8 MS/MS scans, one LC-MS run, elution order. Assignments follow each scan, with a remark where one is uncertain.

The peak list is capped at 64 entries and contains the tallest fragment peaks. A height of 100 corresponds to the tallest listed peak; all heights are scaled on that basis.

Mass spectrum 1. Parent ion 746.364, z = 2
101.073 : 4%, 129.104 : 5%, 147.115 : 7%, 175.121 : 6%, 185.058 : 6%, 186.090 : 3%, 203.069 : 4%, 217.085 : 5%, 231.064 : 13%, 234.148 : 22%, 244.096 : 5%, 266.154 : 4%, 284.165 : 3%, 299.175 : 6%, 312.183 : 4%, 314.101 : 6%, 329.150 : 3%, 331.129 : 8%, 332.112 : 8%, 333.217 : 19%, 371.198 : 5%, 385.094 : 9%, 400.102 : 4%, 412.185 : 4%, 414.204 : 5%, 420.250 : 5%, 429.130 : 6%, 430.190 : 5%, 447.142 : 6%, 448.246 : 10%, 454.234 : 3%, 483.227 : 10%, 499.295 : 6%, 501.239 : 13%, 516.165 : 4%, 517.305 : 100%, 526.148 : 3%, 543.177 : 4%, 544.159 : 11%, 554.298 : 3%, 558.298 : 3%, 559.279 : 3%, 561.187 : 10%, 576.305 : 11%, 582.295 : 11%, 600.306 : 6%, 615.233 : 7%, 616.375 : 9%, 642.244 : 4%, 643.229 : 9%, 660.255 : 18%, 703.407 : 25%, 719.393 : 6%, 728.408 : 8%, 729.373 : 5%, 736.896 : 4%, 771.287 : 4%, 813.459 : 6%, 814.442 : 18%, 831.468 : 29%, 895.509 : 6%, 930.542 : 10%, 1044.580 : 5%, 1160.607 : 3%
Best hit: DDTDNVQSVPSVSK with an M+1 precursor - 99%
Molecular formula: C60H99N17O27; Bonds covered: 12 of 13; Order taken from the database: none
Annotation: 101.073 is imm(Q), 129.104 is y1-H2O, 147.115 is y1, 203.069 is a2, 217.085 is internal-DT, 231.064 is b2, 234.148 is y2, 266.154 is internal-SVP-H2O, 284.165 is internal-SVP, 314.101 is b3-H2O, 329.150 is internal-DNV, 331.129 is internal-TDN, 332.112 is b3, 333.217 is y3, 371.198 is internal-SVPS, 420.250 is y4, 429.130 is b4-H2O, 447.142 is b4, 499.295 is y5-H2O, 517.305 is y5, 543.177 is b5-H2O, 544.159 is b5-NH3, 561.187 is b5, 616.375 is y6, 642.244 is b6-H2O, 643.229 is b6-NH3, 660.255 is b6, 703.407 is y7, 771.287 is b7-NH3, 813.459 is y8-H2O, 814.442 is y8-NH3, 831.468 is y8, 930.542 is y9, 1044.580 is y10

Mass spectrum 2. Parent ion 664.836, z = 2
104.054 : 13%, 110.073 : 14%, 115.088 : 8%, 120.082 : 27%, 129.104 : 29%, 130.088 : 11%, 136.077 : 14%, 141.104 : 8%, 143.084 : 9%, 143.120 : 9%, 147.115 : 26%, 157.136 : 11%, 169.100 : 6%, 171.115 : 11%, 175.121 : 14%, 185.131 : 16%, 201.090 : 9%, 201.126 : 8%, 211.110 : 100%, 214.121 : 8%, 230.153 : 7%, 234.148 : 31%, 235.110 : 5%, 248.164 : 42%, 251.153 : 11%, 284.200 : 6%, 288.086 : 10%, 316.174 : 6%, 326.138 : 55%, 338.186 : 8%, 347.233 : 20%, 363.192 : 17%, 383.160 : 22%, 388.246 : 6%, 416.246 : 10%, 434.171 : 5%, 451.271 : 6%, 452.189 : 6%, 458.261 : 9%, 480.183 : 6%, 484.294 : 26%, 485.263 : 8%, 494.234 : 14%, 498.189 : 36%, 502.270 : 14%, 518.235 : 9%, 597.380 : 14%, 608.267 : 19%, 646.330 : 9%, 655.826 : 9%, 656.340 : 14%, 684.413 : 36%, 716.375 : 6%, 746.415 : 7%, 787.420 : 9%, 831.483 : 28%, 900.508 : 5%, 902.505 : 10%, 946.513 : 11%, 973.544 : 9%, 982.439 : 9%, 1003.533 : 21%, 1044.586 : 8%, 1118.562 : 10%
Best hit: IN(-nh3)DGDFSLHLSK - 75%; else another sequence or form - 25%
Annotation: 110.073 is imm(H), 120.082 is imm(F), 129.104 is y1-H2O, 130.088 is y1-NH3, 147.115 is y1, 201.126 is internal-SL, 211.110 is b2, 234.148 is y2, 235.110 is internal-FS, 251.153 is internal-LH, 288.086 is internal-DGD, 326.138 is b3, 338.186 is internal-SLH, 347.233 is y3, 383.160 is b4, 416.246 is y7^2+, 451.271 is internal-SLHL, 480.183 is b5-H2O, 484.294 is y4, 498.189 is b5, 502.270 is y9^2+, 597.380 is y5, 655.826 is precursor-H2O^2+, 684.413 is y6, 831.483 is y7, 946.513 is y8, 982.439 is b9, 1003.533 is y9, 1118.562 is y10

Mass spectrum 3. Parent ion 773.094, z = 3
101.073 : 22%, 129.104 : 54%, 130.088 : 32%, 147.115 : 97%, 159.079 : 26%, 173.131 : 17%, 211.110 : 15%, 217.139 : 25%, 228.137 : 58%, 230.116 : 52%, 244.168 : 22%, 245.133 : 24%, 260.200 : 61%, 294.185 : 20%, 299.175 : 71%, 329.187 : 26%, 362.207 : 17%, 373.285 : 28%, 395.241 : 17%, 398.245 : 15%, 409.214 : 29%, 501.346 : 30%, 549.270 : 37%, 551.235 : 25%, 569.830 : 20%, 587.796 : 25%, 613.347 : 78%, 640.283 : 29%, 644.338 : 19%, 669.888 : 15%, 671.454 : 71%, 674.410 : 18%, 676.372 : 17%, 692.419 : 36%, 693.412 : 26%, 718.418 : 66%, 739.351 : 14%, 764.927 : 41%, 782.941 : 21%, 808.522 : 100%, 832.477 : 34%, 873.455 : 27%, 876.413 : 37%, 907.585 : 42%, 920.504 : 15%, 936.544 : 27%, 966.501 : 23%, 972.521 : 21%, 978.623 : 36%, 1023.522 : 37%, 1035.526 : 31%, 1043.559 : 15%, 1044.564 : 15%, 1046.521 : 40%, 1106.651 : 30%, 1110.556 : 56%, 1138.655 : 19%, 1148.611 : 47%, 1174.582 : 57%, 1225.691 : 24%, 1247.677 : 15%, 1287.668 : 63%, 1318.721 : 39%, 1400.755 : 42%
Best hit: LIHQSLPFIGVSGGTDASQFIK with an M+2 precursor - 90%
Molecular formula: C106H167N27O31; Bonds covered: 9 of 21; Order taken from the database: L1-L6, I9-G10, G14-F20
Annotation: 101.073 is imm(Q), 129.104 is y1-H2O, 130.088 is y1-NH3, 147.115 is y1, 260.200 is y2, 329.187 is internal-QSL, 395.241 is b7^2+, 674.410 is b6-H2O, 676.372 is y6-NH3, 692.419 is b6, 936.544 is b8, 966.501 is y9, 1023.522 is y10, 1106.651 is b10, 1110.556 is y11

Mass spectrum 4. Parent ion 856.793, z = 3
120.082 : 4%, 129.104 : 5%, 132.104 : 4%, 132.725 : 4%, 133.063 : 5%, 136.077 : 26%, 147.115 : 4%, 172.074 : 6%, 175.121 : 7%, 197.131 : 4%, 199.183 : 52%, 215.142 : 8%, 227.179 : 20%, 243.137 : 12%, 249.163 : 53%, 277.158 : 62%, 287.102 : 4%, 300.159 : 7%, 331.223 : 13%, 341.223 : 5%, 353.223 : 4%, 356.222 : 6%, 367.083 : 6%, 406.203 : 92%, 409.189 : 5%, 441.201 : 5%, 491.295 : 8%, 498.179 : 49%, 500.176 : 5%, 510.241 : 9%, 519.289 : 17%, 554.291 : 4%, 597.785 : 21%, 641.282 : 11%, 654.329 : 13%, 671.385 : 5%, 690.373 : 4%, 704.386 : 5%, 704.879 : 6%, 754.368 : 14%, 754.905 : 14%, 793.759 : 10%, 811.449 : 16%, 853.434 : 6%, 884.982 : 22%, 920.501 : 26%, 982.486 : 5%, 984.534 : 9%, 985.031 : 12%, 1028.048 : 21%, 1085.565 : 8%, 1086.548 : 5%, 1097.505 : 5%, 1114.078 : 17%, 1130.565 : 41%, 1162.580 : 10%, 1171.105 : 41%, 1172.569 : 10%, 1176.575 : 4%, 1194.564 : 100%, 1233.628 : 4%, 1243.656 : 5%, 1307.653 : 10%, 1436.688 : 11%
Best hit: LINGDSQAFITGVTNASFTAIDRR with an M+1 precursor - 90%
Molecular formula: C111H179N33O37; Bonds covered: 12 of 23; Order taken from the database: G12-D22
Annotation: 120.082 is imm(F), 175.121 is y1, 199.183 is a2, 227.179 is b2, 287.102 is internal-NGD, 300.159 is internal-AID, 331.223 is y2, 341.223 is b3, 704.386 is y13^2+, 754.905 is y14^2+, 811.449 is y15^2+, 884.982 is y16^2+, 920.501 is y17^2+, 984.534 is y18^2+, 985.031 is y18^2+ M+1, 1028.048 is y19^2+, 1085.565 is y20^2+, 1114.078 is y21^2+, 1162.580 is y22-NH3^2+, 1171.105 is y22^2+

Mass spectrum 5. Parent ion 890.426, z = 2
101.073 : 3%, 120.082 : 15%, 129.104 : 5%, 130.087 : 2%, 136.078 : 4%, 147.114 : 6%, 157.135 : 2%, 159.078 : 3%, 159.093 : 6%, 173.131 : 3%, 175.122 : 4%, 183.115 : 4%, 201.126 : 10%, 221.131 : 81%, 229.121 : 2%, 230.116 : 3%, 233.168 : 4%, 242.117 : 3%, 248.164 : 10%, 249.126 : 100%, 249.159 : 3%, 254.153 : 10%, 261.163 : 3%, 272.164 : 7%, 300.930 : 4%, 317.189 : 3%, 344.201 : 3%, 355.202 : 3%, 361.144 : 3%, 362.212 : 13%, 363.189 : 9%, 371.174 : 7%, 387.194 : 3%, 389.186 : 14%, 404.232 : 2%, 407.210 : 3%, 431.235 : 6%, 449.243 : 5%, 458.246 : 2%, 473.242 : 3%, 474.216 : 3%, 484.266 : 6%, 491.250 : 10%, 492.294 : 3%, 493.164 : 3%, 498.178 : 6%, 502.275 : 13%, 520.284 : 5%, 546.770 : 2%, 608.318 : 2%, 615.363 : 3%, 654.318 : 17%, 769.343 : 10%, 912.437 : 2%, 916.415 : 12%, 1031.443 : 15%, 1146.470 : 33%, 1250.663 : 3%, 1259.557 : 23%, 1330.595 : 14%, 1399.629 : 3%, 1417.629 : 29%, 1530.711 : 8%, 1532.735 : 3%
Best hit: TFISALDDFDYQDTK with an M+1 precursor - 99%
Molecular formula: C80H115N17O29; Bonds covered: 13 of 14; Order taken from the database: T1-F2
Annotation: 101.073 is imm(Q), 120.082 is imm(F), 129.104 is y1-H2O, 130.087 is y1-NH3, 136.078 is imm(Y), 147.114 is y1, 159.078 is internal-SA, 173.131 is internal-IS-CO, 183.115 is internal-IS-H2O, 201.126 is internal-IS, 221.131 is a2, 229.121 is internal-LD, 233.168 is internal-FI-CO, 248.164 is y2, 249.126 is b2, 254.153 is internal-ISA-H2O, 261.163 is internal-FI, 272.164 is internal-ISA, 344.201 is b3-H2O, 362.212 is b3, 363.189 is y3, 387.194 is internal-SALD, 431.235 is b4-H2O, 449.243 is b4, 473.242 is y4-H2O, 491.250 is y4, 493.164 is internal-DDFD, 502.275 is b5-H2O, 520.284 is b5, 615.363 is b6-H2O, 654.318 is y5, 769.343 is y6, 916.415 is y7, 1031.443 is y8, 1146.470 is y9, 1259.557 is y10, 1330.595 is y11, 1399.629 is b12-NH3, 1417.629 is y12, 1530.711 is y13

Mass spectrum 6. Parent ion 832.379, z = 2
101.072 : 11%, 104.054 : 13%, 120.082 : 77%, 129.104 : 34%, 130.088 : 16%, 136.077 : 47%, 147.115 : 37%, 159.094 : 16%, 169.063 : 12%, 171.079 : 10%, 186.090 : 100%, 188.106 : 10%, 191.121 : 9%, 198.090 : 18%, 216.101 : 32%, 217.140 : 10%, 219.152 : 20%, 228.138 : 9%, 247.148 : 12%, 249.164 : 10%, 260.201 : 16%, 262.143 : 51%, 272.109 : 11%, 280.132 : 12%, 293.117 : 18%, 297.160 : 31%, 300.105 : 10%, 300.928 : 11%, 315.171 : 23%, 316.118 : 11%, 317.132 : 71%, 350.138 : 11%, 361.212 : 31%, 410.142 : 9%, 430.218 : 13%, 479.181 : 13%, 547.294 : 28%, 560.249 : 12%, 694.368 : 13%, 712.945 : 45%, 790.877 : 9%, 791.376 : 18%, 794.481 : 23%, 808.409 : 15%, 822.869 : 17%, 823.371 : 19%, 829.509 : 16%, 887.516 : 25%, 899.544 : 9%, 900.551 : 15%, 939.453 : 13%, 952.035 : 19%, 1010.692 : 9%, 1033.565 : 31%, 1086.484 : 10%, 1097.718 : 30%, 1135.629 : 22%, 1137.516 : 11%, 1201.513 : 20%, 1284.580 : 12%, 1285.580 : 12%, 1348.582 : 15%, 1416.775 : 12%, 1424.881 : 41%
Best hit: QSVFDM(ox)MNFWVDK with an M+1 precursor - 95%
Molecular formula: C75H107N17O22S2; Bonds covered: 11 of 12; Order taken from the database: Q1-S2
Annotation: 101.072 is a1, 104.054 is imm(M), 120.082 is imm(F), 129.104 is y1-H2O, 130.088 is y1-NH3, 147.115 is y1, 159.094 is imm(W), 188.106 is a2, 198.090 is b2-H2O, 216.101 is b2, 262.143 is y2, 297.160 is b3-H2O, 315.171 is b3, 361.212 is y3, 410.142 is internal-FDM(ox), 547.294 is y4, 694.368 is y5, 791.376 is y6-NH3, 808.409 is y6, 822.869 is precursor-H2O^2+, 823.371 is precursor-NH3^2+, 939.453 is y7, 1086.484 is y8, 1137.516 is y9-CH4SO, 1201.513 is y9, 1284.580 is y10-CH4SO, 1285.580 is y10-CH4SO M+1, 1348.582 is y10

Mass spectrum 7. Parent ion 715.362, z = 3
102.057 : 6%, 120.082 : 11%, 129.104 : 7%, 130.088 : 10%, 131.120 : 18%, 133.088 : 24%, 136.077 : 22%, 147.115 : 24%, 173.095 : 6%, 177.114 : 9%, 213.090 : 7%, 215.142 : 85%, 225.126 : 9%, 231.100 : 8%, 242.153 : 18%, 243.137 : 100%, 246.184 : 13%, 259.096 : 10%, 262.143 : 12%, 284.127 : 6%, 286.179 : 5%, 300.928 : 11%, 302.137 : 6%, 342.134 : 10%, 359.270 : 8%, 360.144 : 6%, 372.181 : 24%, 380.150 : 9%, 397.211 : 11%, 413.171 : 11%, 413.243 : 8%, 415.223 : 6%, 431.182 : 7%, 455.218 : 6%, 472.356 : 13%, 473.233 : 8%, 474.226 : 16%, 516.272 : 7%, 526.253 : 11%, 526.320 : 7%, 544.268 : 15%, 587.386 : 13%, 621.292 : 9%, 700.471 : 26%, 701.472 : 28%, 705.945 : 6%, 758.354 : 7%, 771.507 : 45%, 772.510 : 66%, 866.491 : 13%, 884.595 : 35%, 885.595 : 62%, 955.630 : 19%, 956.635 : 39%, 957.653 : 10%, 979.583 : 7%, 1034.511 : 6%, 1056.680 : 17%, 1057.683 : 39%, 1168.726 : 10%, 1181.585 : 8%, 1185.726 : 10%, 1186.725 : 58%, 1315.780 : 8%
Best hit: LQTDYIDIFYIHFPDDK with an M+1 precursor - 90%
Molecular formula: C102H143N21O30; Bonds covered: 8 of 16; Order taken from the database: L1-Q2, T3-Y5, I6-I8, Y10-I11, H12-F13, P14-D15
Annotation: 120.082 is imm(F), 129.104 is y1-H2O, 130.088 is y1-NH3, 136.077 is imm(Y), 147.115 is y1, 225.126 is b2-NH3, 242.153 is b2, 262.143 is y2, 360.144 is y3-NH3, 474.226 is y4, 621.292 is b5, 758.354 is y6, 1034.511 is y8, 1181.585 is y9

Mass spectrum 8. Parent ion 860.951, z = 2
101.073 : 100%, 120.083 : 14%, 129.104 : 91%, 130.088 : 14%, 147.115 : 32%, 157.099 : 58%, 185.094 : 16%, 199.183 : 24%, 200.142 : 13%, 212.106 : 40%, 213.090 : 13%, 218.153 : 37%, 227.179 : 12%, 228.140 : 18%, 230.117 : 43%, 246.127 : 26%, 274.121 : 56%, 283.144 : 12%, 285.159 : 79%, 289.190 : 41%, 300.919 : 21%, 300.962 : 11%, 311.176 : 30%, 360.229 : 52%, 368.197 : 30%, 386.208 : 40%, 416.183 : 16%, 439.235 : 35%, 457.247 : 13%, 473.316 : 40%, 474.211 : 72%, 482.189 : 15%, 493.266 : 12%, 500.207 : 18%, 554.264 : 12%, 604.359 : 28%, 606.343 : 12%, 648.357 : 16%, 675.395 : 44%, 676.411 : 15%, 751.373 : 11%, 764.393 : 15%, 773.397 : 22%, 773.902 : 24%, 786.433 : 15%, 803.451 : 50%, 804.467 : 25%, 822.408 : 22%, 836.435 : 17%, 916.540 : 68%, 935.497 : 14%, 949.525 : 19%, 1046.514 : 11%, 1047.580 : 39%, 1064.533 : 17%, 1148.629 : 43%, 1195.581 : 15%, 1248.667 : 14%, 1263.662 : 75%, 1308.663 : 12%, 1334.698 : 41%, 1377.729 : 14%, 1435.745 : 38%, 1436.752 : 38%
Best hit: GVQTADTMLQAMLAAAK with an M+1 precursor - 99%
Molecular formula: C72H126N20O24S2; Bonds covered: 15 of 16; Order taken from the database: G1-V2
Annotation: 101.073 is imm(Q), 129.104 is a2, 130.088 is y1-NH3, 147.115 is y1, 157.099 is b2, 200.142 is y2-H2O, 212.106 is internal-QT-H2O, 218.153 is y2, 230.117 is internal-QT, 285.159 is b3, 289.190 is y3, 360.229 is y4, 368.197 is b4-H2O, 386.208 is b4, 416.183 is internal-QTAD, 439.235 is b5-H2O, 457.247 is b5, 473.316 is y5, 554.264 is b6-H2O, 604.359 is y6, 675.395 is y7, 773.397 is y15-H2O^2+, 773.902 is y15-H2O^2+ M+1, 786.433 is y8-NH3, 803.451 is y8, 916.540 is y9, 1047.580 is y10, 1148.629 is y11, 1263.662 is y12, 1334.698 is y13, 1435.745 is y14, 1436.752 is y14 M+1

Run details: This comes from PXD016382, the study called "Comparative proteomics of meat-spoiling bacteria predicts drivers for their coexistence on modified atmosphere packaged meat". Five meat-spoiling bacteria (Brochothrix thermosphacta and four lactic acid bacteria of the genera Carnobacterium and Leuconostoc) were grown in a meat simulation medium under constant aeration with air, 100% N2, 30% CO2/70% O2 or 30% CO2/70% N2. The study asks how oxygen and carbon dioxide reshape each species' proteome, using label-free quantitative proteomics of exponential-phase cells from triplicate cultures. Sample conditions: material: bacterial cells; medium: meat simulation medium; time: exponential growth phase. The sample was digested using trypsin. The mass spectrometer used was Q Exactive HF-X, with HCD as the fragmentation method.